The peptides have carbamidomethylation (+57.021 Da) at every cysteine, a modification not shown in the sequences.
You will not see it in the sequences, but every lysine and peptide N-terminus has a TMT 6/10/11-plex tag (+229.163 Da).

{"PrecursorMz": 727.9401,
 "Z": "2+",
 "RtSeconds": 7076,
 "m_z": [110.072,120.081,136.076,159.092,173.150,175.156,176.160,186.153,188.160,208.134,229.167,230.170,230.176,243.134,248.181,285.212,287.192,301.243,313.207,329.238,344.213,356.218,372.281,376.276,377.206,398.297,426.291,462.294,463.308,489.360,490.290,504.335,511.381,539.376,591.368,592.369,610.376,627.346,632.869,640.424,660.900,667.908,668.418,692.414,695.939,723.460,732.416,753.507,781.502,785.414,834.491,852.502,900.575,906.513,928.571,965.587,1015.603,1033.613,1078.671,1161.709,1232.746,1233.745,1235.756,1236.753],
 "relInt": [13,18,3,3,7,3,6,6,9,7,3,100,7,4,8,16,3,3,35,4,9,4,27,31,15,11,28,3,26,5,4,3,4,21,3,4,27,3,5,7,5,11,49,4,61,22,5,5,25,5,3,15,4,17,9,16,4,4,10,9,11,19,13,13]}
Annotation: {"y1 +K": 376.276, "y2 +S": 463.308, "y3 +F": 610.376, "y4 +L": 723.460, "y5 +E": 852.502, "y6 +L": 965.587, "y7 +I": 1078.671, "b1 +M(ox)": 377.206, "b2 +I": 490.290, "b4 +LE": 732.416, "y3-H2O": 592.369, "y5-H2O": 834.491, "b2-CH4SO": 426.291, "b3-CH4SO": 539.376, "b4-CH4SO": 668.418, "b5-CH4SO": 781.502, "b6-CH4SO": 928.571, "b7-CH4SO": 1015.603, "a2": 462.294, "p-CH4SO++": 695.939, "internal ILE": 356.218, "imm F": 120.081, "intact tag": 230.170}
Call: M(ox)ILELFSK
Probability: 0.99
Not ruled out: none in contention
Formula: C62[13C]8H117N11[15N]2O17S
Monoisotopic mass: 1453.8620 Da
Error: +2.5 ppm
Matched intensity: 60%
Bond coverage: 7 of 7
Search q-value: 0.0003
Protein: Glutathione S-transferase omega-1 (GSTO1, P78417)
Position in protein: 115-122
Species: Homo sapiens
Further peaks fit a co-eluting peptide: NPWTGVSQFLQTSQK (3+, m/z 727.07): y2 504.335, y3 591.368, b3 627.346, y4 692.414, b5 785.414

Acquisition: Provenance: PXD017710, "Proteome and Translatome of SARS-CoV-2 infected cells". The sample under study is from Homo sapiens. Experimental condition: run type: fraction series; material: cells; fraction: 8. Enzyme: trypsin. The instrument was Q Exactive HF, and the fragmentation method was HCD.